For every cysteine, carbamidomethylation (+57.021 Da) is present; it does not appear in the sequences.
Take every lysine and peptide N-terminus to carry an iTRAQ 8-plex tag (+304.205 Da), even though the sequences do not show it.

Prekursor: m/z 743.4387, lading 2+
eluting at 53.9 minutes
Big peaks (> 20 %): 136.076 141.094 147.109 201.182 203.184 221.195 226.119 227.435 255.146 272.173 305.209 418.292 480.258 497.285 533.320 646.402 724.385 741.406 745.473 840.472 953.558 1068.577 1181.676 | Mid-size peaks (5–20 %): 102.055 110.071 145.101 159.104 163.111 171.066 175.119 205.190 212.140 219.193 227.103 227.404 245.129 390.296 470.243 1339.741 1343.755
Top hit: LDLVPFPQPR (very high, 99%)
Mods: only the fixed ones; Mass error: -2.0 ppm; Matched intensity: 60%; Measured neutral mass: 1484.863 Da; Stretches of unproven order: P5-F6, P7-Q8
Ions assigned: y6 = 741.406, b2 = 533.320, y8 = 953.558, y2-NH3 = 255.146, b3 = 646.402, y9 = 1068.577, y4-NH3 = 480.258, b1 = 418.292, internal PQ = 226.119, y2 = 272.173, y4 = 497.285, y7 = 840.472, y6-NH3 = 724.385, b4 = 745.473, internal PF = 245.129, internal PFPQ = 470.243, y1 = 175.119, a1 = 390.296

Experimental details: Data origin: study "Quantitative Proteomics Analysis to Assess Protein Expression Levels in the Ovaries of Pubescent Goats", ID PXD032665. This one is from Capra hircus. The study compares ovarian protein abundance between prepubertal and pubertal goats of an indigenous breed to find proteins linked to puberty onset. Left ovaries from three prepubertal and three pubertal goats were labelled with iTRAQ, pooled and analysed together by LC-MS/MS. Sample conditions: strain: Anhui white goat; material: ovary; itraq mix: prepubertal and pubertal ovaries. The peptides come from proteins digested with trypsin. The mass spectrometer was Q Exactive HF.